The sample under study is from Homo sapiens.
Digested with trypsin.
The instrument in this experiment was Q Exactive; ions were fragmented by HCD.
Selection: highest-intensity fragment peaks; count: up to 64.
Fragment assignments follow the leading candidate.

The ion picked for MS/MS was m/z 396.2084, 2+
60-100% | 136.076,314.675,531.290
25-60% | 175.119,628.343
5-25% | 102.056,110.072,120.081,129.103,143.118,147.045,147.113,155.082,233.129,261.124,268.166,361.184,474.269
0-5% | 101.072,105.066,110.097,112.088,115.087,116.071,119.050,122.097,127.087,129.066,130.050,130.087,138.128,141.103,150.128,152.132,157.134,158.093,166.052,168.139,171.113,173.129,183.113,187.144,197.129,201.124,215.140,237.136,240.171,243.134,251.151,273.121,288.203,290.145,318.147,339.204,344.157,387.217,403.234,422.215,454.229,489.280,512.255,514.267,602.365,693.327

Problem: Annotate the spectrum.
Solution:
mz,ion
314.68,y6++
531.29,y5
136.08,imm Y
175.12,y1
628.34,y6
361.18,y3
155.08,internal PG
474.27,y4
233.13,a2
143.12,internal GI-CO
261.12,b2
268.17,internal PGI
127.09,internal PG-CO
158.09,y1-NH3
318.15,b3
273.12,y2-NH3
344.16,y3-NH3
112.09,imm R-NH3
290.15,y2
171.11,internal GI
454.23,internal PGIAD
514.27,y5-NH3
339.20,internal PGIA

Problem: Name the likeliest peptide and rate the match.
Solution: {"YPGIADR": 0.99}

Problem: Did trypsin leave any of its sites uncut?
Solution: No missed cleavages.